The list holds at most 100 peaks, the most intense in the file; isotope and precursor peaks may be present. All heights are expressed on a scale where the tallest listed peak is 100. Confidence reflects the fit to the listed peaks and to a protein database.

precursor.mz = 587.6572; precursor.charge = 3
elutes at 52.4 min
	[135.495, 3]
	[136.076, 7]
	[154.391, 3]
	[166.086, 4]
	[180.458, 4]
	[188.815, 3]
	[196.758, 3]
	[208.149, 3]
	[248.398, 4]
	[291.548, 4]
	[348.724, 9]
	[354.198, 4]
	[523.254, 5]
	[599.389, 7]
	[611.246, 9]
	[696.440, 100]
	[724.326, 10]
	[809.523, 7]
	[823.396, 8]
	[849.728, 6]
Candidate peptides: {"TDHQELVEIPTRPLL": "90%"}
Modifications: none | Molecular formula: C78H129N21O25 | Matched intensity: 74% | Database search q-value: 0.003 | Observed mass: 1759.950 Da | Stretches of unproven order: T1-E5, T11-L15
Ion assignments: 348.724 (y6++) | 599.389 (y5) | 611.246 (b5) | 696.440 (y6) | 724.326 (b6) | 809.523 (y7) | 823.396 (b7)

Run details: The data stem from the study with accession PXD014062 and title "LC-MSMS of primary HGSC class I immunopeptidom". The specimen is from Homo sapiens. Tumor homogenized in CHAPS lysis buffer; MHC class I peptides immunoprecipitated with W6/32 antibody beads, dried; nano-LC C18 56-min gradient on Q Exactive HF, data-dependent top-20 MS/MS. Sample conditions: material: ovarian tumor tissue; clinical group: high-grade serous ovarian carcinoma; extract: MHC class I immunoprecipitated peptides (W6/32). Enzyme: none (no digestion step). Instrument: Q Exactive HF.